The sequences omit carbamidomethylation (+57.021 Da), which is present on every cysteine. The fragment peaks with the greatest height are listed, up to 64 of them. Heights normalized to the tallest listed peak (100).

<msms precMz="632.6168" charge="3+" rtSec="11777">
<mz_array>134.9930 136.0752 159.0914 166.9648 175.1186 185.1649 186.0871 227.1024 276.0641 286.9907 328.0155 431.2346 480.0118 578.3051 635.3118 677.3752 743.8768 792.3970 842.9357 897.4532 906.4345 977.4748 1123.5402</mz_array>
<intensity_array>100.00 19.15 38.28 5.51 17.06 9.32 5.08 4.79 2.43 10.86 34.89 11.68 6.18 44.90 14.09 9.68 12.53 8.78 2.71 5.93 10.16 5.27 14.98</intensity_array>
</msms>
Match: DCGEASLWANDVFANAR
Confidence: medium
Alternative assignments: DCGEASIWANDVFANAR (very low)
These differ only by I and L, which have the same mass.
Annotated peaks (top candidate):
m/z 175.1186: y1
m/z 431.2346: y4
m/z 578.3051: y5
m/z 677.3752: y6
m/z 792.3970: y7
m/z 906.4345: y8
m/z 977.4748: y9
m/z 276.0641: b2
m/z 159.0914: Imm-W

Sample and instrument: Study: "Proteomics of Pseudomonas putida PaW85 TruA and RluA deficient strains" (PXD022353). The biological source of the sample is Pseudomonas putida KT2440. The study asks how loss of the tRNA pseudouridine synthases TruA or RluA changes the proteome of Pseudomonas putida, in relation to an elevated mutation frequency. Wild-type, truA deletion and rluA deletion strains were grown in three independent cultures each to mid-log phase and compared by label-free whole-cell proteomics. Proteins were subjected to digestion with trypsin. Tandem mass spectra were obtained on LTQ Orbitrap XL.